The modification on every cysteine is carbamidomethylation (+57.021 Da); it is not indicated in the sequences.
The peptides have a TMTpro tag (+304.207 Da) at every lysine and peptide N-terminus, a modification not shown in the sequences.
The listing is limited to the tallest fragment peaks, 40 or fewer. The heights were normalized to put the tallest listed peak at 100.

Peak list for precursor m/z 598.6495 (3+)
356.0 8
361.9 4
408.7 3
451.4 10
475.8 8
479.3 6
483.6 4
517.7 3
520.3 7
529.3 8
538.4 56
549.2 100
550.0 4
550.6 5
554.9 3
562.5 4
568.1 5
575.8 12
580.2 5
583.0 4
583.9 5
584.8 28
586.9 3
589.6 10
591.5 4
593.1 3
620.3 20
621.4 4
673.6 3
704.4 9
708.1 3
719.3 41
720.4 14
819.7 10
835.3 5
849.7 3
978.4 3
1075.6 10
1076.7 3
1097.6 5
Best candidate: SVEVPEELQVHSH
Est. probability: 0.99
Modifications: only the fixed ones; Elemental formula: C72[13C]7H125N19[15N]2O26; Share of listed intensity explained: 35%; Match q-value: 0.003; Protein match: 2-oxoadipate dehydrogenase complex component E1 (Dhtkd1, A2ATU0); Cleavage: one end was not made by the enzyme; Residues the ladder does not order: S1-E3, E6-Q9, H11-S12
What each peak is: [(479.3, "y4"), (978.4, "y8"), (1075.6, "y9"), (538.4, "y9++"), (620.3, "b3"), (719.3, "b4"), (708.1, "b10++"), (819.7, "b12++"), (621.4, "b3 iso1"), (1076.7, "y9 iso1")]

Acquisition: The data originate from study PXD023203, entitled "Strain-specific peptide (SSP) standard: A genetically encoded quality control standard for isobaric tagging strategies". Sample organism: Mus musculus. Peptides were produced with trypsin as the protease. Tandem mass spectra were obtained on Orbitrap Eclipse by means of CID fragmentation. Fragment m/z values are accurate only to about 0.5.